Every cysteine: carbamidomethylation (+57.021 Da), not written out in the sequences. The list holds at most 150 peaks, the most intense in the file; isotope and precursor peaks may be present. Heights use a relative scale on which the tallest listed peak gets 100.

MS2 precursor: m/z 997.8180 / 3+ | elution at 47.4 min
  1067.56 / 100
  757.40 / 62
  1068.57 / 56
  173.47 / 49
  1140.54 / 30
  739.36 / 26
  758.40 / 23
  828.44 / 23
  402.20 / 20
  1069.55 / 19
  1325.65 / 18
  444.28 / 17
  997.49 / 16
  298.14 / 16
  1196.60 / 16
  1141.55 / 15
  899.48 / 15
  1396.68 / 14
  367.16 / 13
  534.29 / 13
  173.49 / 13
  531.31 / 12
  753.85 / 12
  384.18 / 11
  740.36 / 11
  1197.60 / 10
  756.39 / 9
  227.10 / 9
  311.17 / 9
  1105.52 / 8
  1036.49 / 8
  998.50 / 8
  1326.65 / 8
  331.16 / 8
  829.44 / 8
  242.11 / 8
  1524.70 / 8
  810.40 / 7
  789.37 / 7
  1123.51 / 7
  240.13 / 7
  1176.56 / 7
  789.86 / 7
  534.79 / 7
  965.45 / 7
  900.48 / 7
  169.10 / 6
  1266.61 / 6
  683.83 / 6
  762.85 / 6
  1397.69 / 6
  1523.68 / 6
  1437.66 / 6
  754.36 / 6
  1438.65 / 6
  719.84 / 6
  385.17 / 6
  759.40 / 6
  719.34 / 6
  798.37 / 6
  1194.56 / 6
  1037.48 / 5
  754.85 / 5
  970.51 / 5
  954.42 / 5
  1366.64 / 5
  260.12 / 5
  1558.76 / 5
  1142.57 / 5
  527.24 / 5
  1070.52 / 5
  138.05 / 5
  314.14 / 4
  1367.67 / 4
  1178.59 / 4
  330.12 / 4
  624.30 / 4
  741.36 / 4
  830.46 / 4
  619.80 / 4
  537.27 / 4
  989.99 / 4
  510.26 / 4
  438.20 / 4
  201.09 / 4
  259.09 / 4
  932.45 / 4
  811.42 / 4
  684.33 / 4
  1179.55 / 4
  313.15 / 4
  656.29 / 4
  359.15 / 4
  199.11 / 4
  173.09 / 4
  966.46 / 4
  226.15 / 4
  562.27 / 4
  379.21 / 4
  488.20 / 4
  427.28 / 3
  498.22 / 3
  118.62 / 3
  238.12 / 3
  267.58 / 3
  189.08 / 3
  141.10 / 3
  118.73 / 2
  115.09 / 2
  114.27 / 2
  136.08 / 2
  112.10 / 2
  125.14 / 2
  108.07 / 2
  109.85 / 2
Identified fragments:
ion	m/z
y(11)	1067.56
y(7)	757.40
y(11) M+1	1068.57
b(12)	1140.54
b(8)-NH3	739.36
y(7) M+1	758.40
y(8)	828.44
b(5)	402.20
y(13)	1325.65
y(4)	444.28
int(APE)	298.14
y(12)	1196.60
b(12) M+1	1141.55
y(9)	899.48
y(14)	1396.68
y(11)²⁺	534.29
y(5)	531.31
b(16)-H2O²⁺	753.85
b(5)-H2O	384.18
b(8)-NH3 M+1	740.36
y(12) M+1	1197.60
b(8)	756.39
int(EP)	227.10
int(AAAP)	311.17
y(13) M+1	1326.65
b(4)	331.16
y(8) M+1	829.44
b(3)-H2O	242.11
b(16)	1524.70
b(17)-H2O²⁺	789.37
b(12)-NH3	1123.51
int(AAP)	240.13
b(17)-NH3²⁺	789.86
y(11)²⁺ M+1	534.79
y(9) M+1	900.48
int(AP)	169.10
b(14)²⁺	683.83
b(16)²⁺	762.85
y(14) M+1	1397.69
b(15)	1437.66
b(16)-H2O²⁺ M+1	754.36
b(15) M+1	1438.65
b(15)²⁺ M+1	719.84
int(PTDA)	385.17
y(7) M+2	759.40
b(15)²⁺	719.34
b(17)²⁺	798.37
b(16)-H2O²⁺ M+2	754.85
y(10)	970.51
b(20)-NH3²⁺	954.42
b(14)	1366.64
b(3)	260.12
int(PEASAA)	527.24
y(12)-H2O	1178.59
int(AEE)	330.12
b(8)-NH3 M+2	741.36
int(EA)	201.09
int(EE)	259.09
y(8)-NH3	811.42
b(14)²⁺ M+1	684.33
b(4)-H2O	313.15
int(EASA)	359.15
int(PT)	199.11
int(EA-CO)	173.09
int(PK)	226.15
b(12)-NH3²⁺	562.27
y(7)²⁺	379.21
b(2)	189.08
int(AP-CO)	141.10
Leading candidate: TSAAAPKEPTDAPEASAAEEPAAAPESPVTK
Conf.: 99%
Runners-up: none in contention
Chemical formula: C127H203N33O50
Theoretical neutral mass: 2990.4357 Da
Mass error: -1.2 ppm
Matched intensity: 73%
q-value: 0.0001
From protein: Calphotin-like isoform X1 (ROHU_010073, A0A498LYL1)
Residues: 144-174
Order not fixed by the main ion series: T1-S2, P6-E8, P9-A12, P13-E14, P25-E26, P28-K31

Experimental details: The sample was sourced from Labeo rohita. Sample details: material: intestine tissue; treatment: vehicle (PBS injection); time: 48 hours post infection. Enzyme: trypsin. The instrument in this experiment was Orbitrap Fusion; ions were fragmented by HCD.